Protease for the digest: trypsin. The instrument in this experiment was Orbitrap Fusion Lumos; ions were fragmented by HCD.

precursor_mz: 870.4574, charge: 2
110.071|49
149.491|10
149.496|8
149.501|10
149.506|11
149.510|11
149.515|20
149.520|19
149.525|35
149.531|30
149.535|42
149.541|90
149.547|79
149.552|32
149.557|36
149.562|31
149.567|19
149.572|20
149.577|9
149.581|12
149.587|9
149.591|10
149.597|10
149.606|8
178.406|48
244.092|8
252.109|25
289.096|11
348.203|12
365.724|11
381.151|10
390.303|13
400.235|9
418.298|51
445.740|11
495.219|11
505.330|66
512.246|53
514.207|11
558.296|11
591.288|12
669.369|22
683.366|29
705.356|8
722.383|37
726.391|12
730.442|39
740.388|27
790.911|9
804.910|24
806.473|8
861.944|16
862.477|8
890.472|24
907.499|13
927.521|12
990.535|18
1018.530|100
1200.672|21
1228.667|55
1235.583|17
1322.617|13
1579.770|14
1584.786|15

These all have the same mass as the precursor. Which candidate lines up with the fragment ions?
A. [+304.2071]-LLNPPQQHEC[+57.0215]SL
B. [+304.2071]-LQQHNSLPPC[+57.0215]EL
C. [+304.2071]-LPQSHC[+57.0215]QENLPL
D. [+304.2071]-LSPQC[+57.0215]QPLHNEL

Answer: D
Matched b and y ion counts: 3 for A, 4 for B, 4 for C and 13 for D.

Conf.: almost certain
Fragment annotation: 512.246 -> y4, 722.383 -> y6, 1235.583 -> y10, 1322.617 -> y11, 418.298 -> b1, 505.330 -> b2, 730.442 -> b4, 890.472 -> b5, 1018.530 -> b6, 1228.667 -> b8, 683.366 -> b9++, 740.388 -> b10++, 804.910 -> b11++, 495.219 -> y4-NH3, 705.356 -> y6-NH3, 390.303 -> a1, 862.477 -> a5, 990.535 -> a6, 1200.672 -> a8, 861.944 -> precursor-NH3++, 244.092 -> internal NE, 252.109 -> internal HN, 289.096 -> internal QC[+57.0215], 348.203 -> internal PLH, 381.151 -> internal HNE, 514.207 -> internal PQC[+57.0215]Q, 591.288 -> internal PLHNE, 110.071 -> imm. H